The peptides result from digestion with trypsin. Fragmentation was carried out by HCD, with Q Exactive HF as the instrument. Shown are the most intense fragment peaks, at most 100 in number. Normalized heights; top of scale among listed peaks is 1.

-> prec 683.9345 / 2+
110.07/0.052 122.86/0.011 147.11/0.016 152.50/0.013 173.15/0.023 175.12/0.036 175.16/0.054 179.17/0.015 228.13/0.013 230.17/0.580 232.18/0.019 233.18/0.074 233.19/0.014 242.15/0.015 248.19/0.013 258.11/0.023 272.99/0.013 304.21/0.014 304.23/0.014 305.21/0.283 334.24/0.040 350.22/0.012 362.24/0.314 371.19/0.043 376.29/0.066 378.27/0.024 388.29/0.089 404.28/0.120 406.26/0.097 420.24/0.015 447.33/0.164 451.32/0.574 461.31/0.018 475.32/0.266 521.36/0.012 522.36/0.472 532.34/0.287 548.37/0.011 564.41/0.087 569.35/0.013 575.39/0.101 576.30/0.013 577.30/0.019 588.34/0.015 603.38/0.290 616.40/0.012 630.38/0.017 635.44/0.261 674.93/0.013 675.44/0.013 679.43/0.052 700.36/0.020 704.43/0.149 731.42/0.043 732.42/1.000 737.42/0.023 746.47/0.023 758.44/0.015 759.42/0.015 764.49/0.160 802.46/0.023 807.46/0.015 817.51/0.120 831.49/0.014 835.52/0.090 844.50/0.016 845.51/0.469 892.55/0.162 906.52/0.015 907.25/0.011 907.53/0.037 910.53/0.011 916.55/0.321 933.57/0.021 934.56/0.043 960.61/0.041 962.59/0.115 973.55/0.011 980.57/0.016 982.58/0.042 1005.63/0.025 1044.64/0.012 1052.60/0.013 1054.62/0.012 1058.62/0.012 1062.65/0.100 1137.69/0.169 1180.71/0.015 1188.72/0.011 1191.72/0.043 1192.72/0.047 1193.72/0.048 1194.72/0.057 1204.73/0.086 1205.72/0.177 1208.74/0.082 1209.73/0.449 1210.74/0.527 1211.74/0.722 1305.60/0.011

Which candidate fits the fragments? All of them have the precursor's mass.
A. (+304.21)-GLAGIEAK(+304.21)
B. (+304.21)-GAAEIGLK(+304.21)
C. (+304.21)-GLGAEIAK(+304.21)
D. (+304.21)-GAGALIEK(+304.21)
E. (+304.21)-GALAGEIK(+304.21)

C fits best.

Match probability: 0.99
Identified fragments: internal-LGA (242.15); internal-GAE (258.11); cleaved tag (305.21); a1 (334.24); b1 (362.24); internal-LGAE (371.19); a2 (447.33); y1 (451.32); b2 (475.32); y2 (522.36); b3 (532.34); a4 (575.39); b4 (603.38); y3 (635.44); prec-18^2 (674.93); prec-18^2 13C (675.44); a5 (704.43); b5 (732.42); y4-18 (746.47); y4 (764.49); y5-18 (817.51); y5 (835.52); b6 (845.51); y6 (892.55); b7 (916.55); y7 (1005.63)